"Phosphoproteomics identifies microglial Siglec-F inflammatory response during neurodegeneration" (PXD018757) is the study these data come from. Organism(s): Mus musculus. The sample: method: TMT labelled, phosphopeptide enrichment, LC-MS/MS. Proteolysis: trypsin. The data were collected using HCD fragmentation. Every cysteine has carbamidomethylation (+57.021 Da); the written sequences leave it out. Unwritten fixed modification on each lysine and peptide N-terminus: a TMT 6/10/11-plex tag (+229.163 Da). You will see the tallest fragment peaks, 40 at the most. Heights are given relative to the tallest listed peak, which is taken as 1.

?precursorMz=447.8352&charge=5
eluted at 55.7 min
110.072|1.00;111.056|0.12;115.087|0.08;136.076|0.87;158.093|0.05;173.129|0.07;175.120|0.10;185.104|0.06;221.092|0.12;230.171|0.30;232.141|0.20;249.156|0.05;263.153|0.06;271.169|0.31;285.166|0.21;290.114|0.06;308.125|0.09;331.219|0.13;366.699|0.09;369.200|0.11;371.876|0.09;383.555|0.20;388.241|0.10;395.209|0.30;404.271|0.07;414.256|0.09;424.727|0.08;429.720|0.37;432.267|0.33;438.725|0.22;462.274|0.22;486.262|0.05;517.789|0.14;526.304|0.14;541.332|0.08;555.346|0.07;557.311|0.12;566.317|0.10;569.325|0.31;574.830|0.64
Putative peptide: TTHYGSLPQKS[Phospho]QHGR
Estimated confidence: fairly high, 95%
PTMs: phosphorylation on S11 | Formula: C88[13C]8H154N27[15N]2O30P | Monoisotopic mass: 2234.1363 Da | Explained intensity: 80% | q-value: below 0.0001 | Taxon: Mus musculus | Order not fixed by the main ion series: L7-Q12
Ion assignments:
imm(H) 110.072
imm(Y) 136.076
y1-NH3 158.093
y1 175.120
y3^2 185.104
int. YG 221.092
intact tag 230.171
y2 232.141
b3^2 285.166
int. YGS-H2O 290.114
int. YGS 308.125
b1 331.219
b4^2 366.699
y3 369.200
b5^2 395.209
a2 404.271
b2-H2O 414.256
b6-H2O^2 429.720
b2 432.267
b6^2 438.725
y6-H3PO4^2 462.274
b7-H2O^2 486.262
y7-H3PO4^2 526.304
a3 541.332
b3 569.325
y8-H3PO4^2 574.830